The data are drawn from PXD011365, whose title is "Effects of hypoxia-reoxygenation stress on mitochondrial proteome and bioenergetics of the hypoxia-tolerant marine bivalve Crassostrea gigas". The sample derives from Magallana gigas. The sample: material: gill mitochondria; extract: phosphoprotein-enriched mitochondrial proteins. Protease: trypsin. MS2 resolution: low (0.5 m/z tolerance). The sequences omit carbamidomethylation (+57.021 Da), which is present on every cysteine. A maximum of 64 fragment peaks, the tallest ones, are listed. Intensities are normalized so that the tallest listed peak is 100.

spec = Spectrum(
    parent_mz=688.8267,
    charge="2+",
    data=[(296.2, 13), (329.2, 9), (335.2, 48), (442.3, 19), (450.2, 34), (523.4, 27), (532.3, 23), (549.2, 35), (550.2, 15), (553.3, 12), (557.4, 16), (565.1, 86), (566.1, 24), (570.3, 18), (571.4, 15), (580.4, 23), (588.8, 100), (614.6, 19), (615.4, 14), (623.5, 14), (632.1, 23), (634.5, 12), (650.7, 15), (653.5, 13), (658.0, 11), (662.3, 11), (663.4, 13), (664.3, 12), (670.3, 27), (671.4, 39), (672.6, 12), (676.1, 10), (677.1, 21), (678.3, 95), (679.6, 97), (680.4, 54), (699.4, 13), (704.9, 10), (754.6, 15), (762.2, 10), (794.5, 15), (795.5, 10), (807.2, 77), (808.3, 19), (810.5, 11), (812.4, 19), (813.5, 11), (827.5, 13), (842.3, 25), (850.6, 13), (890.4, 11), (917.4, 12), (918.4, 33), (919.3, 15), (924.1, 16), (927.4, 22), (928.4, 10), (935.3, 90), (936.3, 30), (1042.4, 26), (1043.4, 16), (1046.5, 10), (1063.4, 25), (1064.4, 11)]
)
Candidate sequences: {"ISLQQELDDCR": 0.99}
PTMs: only the fixed ones
Chemical formula: C55H93N17O22S
Calculated monoisotopic mass: 1375.6402 Da
Precursor mass error: -1.0 ppm
Backbone bonds with an ion: 8 of 10
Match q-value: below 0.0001
Protein match: Paramyosin (CGI_10001653, K1QTC1)
Organism: Magallana gigas
Neutral mass: 1375.639 Da
Annotated peaks: b(3)-H2O (296.2); y(2) (335.2); b(4) (442.3); y(3) (450.2); y(8)++ (532.3); b(5)-NH3 (553.3); y(4) (565.1); y(4) isotope (566.1); b(5) (570.3); y(9)++ (588.8); y(5) (678.3); precursor-H2O++ (679.6); b(6) (699.4); b(7)-H2O (794.5); y(6) (807.2); y(6) isotope (808.3); b(7) (812.4); b(7) isotope (813.5); y(7)-NH3 (918.4); y(7)-NH3 isotope (919.3); b(8) (927.4); b(8) isotope (928.4); y(7) (935.3); y(7) isotope (936.3); b(9) (1042.4); b(9) isotope (1043.4); y(8) (1063.4); y(8) isotope (1064.4)